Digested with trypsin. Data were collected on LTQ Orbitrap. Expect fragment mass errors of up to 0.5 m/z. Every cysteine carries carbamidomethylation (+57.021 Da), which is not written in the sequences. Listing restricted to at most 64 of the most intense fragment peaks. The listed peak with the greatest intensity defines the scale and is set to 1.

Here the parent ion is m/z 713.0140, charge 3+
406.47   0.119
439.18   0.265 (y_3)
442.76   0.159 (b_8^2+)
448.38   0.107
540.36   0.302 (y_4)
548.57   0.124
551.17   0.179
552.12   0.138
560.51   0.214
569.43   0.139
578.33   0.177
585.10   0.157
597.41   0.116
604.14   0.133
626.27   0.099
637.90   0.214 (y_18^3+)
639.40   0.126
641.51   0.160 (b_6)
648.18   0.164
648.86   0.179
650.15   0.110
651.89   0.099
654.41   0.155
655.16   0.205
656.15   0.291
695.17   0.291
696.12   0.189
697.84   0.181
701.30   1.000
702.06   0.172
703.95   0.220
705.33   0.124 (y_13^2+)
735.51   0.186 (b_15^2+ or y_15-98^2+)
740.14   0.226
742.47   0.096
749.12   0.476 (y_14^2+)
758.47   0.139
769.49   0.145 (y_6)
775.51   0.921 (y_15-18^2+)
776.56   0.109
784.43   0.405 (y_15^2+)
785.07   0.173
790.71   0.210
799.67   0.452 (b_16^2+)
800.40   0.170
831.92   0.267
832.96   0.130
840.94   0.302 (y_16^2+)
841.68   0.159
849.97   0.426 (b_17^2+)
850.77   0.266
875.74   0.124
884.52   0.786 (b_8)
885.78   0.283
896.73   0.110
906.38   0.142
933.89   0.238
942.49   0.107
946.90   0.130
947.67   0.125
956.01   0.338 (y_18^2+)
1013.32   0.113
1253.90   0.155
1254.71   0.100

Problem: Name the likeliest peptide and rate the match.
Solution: LLTEIASRPGDASGTQTS[Phospho]PR
Probability: 0.85
Not ruled out: LLTEIASRPGDAS[Phospho]GTQTSPR - 0.05; LLTEIASRPGDASGTQT[Phospho]SPR - 0.05

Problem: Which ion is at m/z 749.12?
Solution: m/z: 749.12 | Ion: y_14^2+ | Description: the last 14 residues (SRPGDASGTQTSPR), charge 2+

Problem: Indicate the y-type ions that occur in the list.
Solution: y3, y4, y6, y13, y14, y15, y16 and y18.